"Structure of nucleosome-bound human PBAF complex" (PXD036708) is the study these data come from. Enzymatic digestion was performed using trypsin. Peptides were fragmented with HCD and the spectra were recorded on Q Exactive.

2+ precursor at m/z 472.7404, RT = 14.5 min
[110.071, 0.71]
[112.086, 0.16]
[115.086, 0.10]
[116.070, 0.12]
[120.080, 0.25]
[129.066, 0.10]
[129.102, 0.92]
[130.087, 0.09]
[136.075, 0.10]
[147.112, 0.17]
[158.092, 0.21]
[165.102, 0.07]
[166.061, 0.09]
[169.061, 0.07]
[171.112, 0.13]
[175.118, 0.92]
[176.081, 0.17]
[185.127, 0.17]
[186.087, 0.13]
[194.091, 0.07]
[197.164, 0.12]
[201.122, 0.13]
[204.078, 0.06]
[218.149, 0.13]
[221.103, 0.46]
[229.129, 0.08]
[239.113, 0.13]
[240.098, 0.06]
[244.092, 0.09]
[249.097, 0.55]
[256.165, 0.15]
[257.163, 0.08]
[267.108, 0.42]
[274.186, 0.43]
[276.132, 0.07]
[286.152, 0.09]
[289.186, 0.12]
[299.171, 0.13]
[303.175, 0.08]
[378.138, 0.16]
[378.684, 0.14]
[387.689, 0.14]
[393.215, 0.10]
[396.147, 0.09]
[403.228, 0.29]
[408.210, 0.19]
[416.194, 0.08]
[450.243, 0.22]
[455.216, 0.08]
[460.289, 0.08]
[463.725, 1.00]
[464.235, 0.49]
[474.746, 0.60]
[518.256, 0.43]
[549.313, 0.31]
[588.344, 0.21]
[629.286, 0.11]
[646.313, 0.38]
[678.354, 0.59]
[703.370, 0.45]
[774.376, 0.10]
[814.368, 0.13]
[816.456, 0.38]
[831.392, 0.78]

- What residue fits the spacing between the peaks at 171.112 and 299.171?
  The spacing of 128.059 matches glutamine (Q), whose residue mass is 128.059.

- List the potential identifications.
  IGQQN(deam)EVR - 0.99

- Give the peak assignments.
  m/z 175.118: y1
m/z 274.186: y2
m/z 403.228: y3
m/z 518.256: y4
m/z 646.313: y5
m/z 774.376: y6
m/z 387.689: y6²⁺
m/z 831.392: y7
m/z 171.112: b2
m/z 299.171: b3
m/z 158.092: y1-NH3
m/z 257.163: y2-NH3
m/z 629.286: y5-NH3
m/z 378.684: y6-H2O²⁺
m/z 814.368: y7-NH3
m/z 112.086: immonium R-NH3